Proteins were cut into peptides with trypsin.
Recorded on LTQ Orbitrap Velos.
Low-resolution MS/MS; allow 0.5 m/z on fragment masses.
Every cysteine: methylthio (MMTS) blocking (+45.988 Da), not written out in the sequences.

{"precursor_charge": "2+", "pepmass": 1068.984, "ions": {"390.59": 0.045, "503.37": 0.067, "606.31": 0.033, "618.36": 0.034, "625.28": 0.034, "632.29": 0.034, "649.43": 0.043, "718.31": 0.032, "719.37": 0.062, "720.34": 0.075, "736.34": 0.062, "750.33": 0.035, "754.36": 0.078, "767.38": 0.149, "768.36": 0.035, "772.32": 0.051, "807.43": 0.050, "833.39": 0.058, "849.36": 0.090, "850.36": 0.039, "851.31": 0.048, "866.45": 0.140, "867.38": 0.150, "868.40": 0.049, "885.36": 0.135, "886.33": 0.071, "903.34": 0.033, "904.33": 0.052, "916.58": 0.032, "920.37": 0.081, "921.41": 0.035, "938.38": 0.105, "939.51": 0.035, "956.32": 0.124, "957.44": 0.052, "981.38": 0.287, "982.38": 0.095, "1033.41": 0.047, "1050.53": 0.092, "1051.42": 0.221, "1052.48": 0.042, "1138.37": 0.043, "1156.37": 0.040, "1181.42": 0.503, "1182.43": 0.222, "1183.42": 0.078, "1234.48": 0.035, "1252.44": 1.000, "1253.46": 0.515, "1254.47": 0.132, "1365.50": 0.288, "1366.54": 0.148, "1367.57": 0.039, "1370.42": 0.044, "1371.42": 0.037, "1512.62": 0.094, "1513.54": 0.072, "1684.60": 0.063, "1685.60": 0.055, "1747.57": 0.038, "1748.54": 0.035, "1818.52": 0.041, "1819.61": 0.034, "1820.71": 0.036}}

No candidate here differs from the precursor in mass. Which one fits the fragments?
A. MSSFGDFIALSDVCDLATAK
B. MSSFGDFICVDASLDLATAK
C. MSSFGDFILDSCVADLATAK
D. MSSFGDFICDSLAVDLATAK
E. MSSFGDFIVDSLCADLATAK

A: MSSFGDFIALSDVCDLATAK.

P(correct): 99%
Peak annotations: 503.37 y5 | 618.36 y6 | 625.28 b6 | 750.33 y7-NH3 | 754.36 b7-H2O | 767.38 y7 | 768.36 y7 isotope | 772.32 b7 | 849.36 y8-NH3 | 850.36 y8-NH3 isotope | 866.45 y8 | 867.38 b8-H2O | 868.40 b8-H2O isotope | 885.36 b8 | 886.33 b8 isotope | 916.58 y17++ | 938.38 b9-H2O | 939.51 b9-H2O isotope | 956.32 b9 | 957.44 b9 isotope | 981.38 y9 | 982.38 y9 isotope | 1051.42 b10-H2O or y10-NH3 | 1138.37 b11-H2O | 1156.37 b11 | 1181.42 y11 | 1182.43 y11 isotope | 1234.48 y12-H2O | 1252.44 y12 | 1253.46 y12 isotope | 1365.50 y13 | 1366.54 y13 isotope | 1370.42 b13 | 1371.42 b13 isotope | 1512.62 y14 | 1513.54 y14 isotope | 1684.60 y16 | 1685.60 y16 isotope | 1747.57 b16 | 1748.54 b16 isotope | 1818.52 b17 | 1819.61 b17 isotope